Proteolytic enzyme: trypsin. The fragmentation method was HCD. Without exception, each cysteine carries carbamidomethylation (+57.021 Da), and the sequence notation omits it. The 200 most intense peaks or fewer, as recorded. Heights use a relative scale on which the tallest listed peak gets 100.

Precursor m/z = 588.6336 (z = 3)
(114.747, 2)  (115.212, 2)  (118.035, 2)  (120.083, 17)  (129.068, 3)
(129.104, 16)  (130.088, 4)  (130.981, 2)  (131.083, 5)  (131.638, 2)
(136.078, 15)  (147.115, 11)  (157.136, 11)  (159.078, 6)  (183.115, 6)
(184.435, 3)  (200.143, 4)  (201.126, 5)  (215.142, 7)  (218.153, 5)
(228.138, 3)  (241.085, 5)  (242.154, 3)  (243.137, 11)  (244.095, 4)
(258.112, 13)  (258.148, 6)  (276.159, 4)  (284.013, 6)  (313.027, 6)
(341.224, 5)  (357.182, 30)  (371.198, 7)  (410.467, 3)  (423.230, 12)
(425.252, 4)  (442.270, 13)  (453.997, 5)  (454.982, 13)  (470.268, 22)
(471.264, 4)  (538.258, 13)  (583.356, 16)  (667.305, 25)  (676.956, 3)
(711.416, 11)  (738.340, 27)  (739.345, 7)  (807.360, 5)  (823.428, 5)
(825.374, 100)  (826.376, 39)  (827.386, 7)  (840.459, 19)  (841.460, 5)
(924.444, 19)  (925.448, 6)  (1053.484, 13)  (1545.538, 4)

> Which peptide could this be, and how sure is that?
{"LENLLQQ[Deamidated]VSAEDFEK": "very high"}

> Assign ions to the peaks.
147.115	y1
276.159	y2
423.230	y3
538.258	y4
667.305	y5
738.340	y6
825.374	y7
924.444	y8
1053.484	y9
243.137	b2
357.182	b3
470.268	b4
583.356	b5
711.416	b6
840.459	b7
129.104	y1-H2O
130.088	y1-NH3
258.148	y2-H2O
807.360	y7-H2O
823.428	b7-NH3
215.142	a2
442.270	a4
131.083	internal-SA-CO
159.078	internal-SA
200.143	internal-NL-CO
228.138	internal-NL
242.154	internal-LQ
244.095	internal-EN
258.112	internal-QQ[Deamidated]
341.224	internal-NLL
371.198	internal-LQQ[Deamidated]
120.083	imm. F
739.345	y6 13C
826.376	y7 13C
827.386	y7 13C2
841.460	b7 13C
925.448	y8 13C

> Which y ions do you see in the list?
y1, y2, y3, y4, y5, y6, y7, y8 and y9.

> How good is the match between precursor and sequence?
The theoretical value, m/z 588.6281, yields a relative error of +9.3 ppm.

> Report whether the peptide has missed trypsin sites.
No missed cleavages.